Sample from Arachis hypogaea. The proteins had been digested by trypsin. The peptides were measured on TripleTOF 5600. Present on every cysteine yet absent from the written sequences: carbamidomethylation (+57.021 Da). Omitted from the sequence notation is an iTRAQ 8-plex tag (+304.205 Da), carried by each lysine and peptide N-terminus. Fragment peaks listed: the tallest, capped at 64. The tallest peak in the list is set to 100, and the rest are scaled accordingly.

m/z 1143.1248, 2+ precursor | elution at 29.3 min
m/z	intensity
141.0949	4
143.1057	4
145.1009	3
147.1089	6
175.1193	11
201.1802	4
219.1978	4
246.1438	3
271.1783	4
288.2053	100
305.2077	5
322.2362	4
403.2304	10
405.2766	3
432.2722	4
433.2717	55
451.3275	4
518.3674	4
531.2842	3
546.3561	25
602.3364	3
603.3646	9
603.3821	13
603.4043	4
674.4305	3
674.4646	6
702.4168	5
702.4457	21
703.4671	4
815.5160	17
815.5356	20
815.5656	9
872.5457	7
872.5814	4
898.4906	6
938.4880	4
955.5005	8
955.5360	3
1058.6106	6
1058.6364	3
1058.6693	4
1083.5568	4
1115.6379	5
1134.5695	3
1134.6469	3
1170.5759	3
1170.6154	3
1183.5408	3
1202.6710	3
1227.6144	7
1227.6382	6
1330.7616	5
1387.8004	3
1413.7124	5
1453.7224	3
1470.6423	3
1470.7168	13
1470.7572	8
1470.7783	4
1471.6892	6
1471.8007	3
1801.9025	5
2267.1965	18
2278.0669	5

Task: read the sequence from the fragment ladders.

From precursor m/z 1143.1248 and charge 2+, the neutral mass comes to 2284.235 Da.

y ions: C-terminus first, starting mass water plus a proton (19.018):
y1 175.1193: +156.1015 = R
y2 288.2053: +113.0860 = L/I
y3 403.2304: +115.0251 = a mass that would fit D
y4 531.2842: +128.0538 = Q
y5 602.3364: +71.0522 = A
y? 898.4906: +296.1542 = a stretch of undetermined residues
y? 955.5005: +57.0099 = G
y? 1083.5568: +128.0563 = Q
y? 1170.5759: +87.0191 = S
y? 1227.6144: +57.0385 = G
y? 1413.7124: +186.0980 = W
y? 1470.7168: +57.0044 = G
From the last y ion up to MH+: 814.53 = a stretch of undetermined residues

b series, read from the N-terminus, beginning at a proton (1.007):
b1 433.2717: +432.2644 = Q with the terminal +304.21
b2 546.3561: +113.0844 = L/I
b3 603.3821: +57.0260 = G
b4 702.4457: +99.0636 = V
b5 815.5356: +113.0899 = L/I
b6 872.5457: +57.0101 = G
b7 1058.6364: +186.0907 = W
b8 1115.6379: +57.0015 = G
b9 1202.6710: +87.0331 = S

Partial sequence: QLGVLGWGSQG{296.1542}AQ{115.0251}LR. L = Leu or Ile.

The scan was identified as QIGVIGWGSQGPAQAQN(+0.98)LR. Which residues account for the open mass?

- PAQ: calculated 296.148, observed 296.1542
- N(+0.98): calculated 115.027, observed 115.0251
Its calculated mass is 2284.223 Da, and the precursor gives 2284.235.

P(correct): 99%
Interpreted peaks:
- 175.12: y1
- 271.18: y2-NH3
- 288.21: y2
- 403.23: y3
- 405.28: a1
- 433.27: b1
- 518.37: a2
- 531.28: y4
- 546.36: b2
- 602.34: y5
- 603.38: b3
- 702.45: b4
- 815.54: b5
- 872.55: b6
- 898.49: y8
- 955.50: y9
- 1058.64: b7
- 1083.56: y10
- 1115.64: b8
- 1170.58: y11
- 1202.67: b9
- 1227.61: y12
- 1330.76: b10
- 1413.71: y13
- 1470.72: y14